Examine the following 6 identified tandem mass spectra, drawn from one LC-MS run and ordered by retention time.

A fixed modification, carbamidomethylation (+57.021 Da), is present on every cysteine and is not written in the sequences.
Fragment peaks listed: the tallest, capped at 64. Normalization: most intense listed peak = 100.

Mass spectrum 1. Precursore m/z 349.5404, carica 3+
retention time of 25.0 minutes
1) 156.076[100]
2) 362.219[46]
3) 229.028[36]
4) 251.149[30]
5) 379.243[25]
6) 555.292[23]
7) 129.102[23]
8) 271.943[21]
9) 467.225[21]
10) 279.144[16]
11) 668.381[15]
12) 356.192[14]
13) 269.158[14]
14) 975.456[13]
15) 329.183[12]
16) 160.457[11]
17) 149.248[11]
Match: KIHLAQSLH - very high
Labelled peaks:
ion	m/z
y1	156.076
y2-H2O	251.149
y2	269.158
internal-QSL	329.183
y3	356.192
b3-NH3	362.219
b3	379.243
y4-NH3	467.225
y5	555.292
y6	668.381

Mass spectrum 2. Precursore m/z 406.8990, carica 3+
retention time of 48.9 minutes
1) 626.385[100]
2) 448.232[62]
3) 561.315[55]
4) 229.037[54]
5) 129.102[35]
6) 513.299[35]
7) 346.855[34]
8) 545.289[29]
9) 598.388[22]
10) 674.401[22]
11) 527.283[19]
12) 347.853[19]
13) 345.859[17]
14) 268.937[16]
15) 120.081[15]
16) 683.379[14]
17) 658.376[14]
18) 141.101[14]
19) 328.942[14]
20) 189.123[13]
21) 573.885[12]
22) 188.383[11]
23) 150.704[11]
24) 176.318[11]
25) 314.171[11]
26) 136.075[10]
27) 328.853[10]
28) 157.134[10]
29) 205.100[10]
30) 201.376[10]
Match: KTDTVLILCR - high
Labelled peaks:
ion	m/z
y3	448.232
b5-H2O	527.283
b5	545.289
y4	561.315
b6	658.376
y5	674.401

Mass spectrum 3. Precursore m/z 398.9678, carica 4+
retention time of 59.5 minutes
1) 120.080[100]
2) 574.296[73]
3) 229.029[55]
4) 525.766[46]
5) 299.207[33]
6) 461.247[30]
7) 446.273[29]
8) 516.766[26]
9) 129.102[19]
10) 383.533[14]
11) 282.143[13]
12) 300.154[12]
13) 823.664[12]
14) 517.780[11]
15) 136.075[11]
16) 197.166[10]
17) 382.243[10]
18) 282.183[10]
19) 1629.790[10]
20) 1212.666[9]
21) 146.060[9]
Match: KGLFPENFTRRLD - high
Labelled peaks:
ion	m/z
Imm-F	120.080
b3-NH3	282.183
b3	299.207
b4	446.273
y7²⁺	461.247
y8-H2O²⁺	516.766
y8²⁺	525.766
y9²⁺	574.296

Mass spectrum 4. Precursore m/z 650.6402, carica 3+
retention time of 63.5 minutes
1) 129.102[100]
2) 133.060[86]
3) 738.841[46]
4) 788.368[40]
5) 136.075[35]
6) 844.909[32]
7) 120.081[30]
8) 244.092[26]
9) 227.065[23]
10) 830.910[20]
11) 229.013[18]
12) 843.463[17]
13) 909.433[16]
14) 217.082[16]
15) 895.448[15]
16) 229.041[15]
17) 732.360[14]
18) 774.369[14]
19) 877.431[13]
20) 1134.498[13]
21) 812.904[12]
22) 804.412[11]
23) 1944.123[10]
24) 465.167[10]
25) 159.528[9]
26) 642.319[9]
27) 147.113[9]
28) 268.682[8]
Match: KLDLM(+15.99)DEGTDARDVLEN - high
Labelled peaks:
ion	m/z
y1	133.060
internal-TD	217.082
y2-H2O	244.092
b6	732.360
b13²⁺	738.841
b14²⁺	788.368
b15²⁺	844.909
b16²⁺	909.433
b10	1134.498

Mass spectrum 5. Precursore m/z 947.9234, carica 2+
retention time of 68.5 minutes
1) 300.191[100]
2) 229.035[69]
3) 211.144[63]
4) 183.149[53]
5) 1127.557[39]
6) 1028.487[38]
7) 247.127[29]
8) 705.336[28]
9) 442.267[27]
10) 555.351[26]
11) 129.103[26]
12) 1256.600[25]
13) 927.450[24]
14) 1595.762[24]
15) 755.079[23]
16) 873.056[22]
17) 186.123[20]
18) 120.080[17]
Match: KDVVIQDDDVECTMVE - high
Labelled peaks:
ion	m/z
y2	247.127
b4	442.267
b5	555.351
b9	1028.487
b10	1127.557
b11	1256.600

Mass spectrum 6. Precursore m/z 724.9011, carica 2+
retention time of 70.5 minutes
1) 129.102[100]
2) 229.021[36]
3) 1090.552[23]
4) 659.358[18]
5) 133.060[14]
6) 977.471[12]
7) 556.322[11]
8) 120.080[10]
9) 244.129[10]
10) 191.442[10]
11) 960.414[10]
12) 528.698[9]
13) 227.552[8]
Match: KDTVFEEQIKVL - high
Labelled peaks:
ion	m/z
Imm-F	120.080
b2	244.129
b11²⁺	659.358
b8-NH3	960.414
b8	977.471
b9	1090.552

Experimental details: In terms of species, the sample is from Homo sapiens. Experimental condition: material: frontal cortex; clinical group: Alzheimer's disease. Digestion enzyme: Lys-N. Acquisition details: instrument Orbitrap Eclipse, fragmentation HCD.